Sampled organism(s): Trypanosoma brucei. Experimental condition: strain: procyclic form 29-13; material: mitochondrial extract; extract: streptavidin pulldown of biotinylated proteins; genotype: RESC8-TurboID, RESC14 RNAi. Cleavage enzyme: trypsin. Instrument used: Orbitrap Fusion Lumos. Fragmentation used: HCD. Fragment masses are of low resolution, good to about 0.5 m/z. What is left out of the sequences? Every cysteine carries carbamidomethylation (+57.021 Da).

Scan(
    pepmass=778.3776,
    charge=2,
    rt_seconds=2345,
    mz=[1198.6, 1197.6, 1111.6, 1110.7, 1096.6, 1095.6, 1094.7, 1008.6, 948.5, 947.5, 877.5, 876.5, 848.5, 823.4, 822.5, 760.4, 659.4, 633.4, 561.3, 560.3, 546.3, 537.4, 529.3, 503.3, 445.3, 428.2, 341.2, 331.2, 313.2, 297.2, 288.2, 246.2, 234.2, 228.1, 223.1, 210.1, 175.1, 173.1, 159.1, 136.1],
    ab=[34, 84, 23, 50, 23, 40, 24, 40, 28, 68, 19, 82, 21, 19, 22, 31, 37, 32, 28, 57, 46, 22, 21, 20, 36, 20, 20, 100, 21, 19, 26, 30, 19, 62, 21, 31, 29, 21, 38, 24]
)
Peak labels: 234.2 is y2; 331.2 is y3; 445.3 is y4; 546.3 is y5; 659.4 is y6; 876.5 is y8; 947.5 is y9; 1110.7 is y10; 1197.6 is y11; 159.1 is b2; 246.2 is b3; 1111.6 is b11; 313.2 is y3-H2O; 529.3 is y5-NH3; 228.1 is b3-H2O; 341.2 is b4-H2O; 428.2 is b5-H2O or y4-NH3; 136.1 is immonium Y; 877.5 is y8 13C; 948.5 is y9 13C; 1198.6 is y11 13C
Matches:
#1 GTSLSYAGCITNPSK - 0.99
PTMs: only the fixed ones
Formula: C65H106N18O24S
Backbone bonds with an ion: 11 of 14
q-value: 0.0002
Protein's organism: Trypanosoma brucei
Residues the ladder does not order: G1-T2, G8-C9, S14-K15